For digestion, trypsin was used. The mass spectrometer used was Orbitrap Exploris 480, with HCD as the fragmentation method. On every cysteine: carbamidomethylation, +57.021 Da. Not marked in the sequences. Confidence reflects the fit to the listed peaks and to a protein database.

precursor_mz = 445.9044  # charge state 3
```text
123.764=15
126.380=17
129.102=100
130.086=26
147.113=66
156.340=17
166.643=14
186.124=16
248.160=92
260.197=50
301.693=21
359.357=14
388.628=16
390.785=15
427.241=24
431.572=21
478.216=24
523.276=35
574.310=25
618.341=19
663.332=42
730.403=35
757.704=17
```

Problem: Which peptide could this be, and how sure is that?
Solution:
  [Carbamyl]-GGLRFVGKDDTK | 90%

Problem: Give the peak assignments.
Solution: 129.10 = y1-H2O+, 130.09 = y1-NH3+, 147.11 = y1+, 186.12 = int(GK), 248.16 = y2+, 427.24 = b4+, 478.22 = y4+, 574.31 = b5+, 618.34 = y11++, 663.33 = y6+, 730.40 = b7+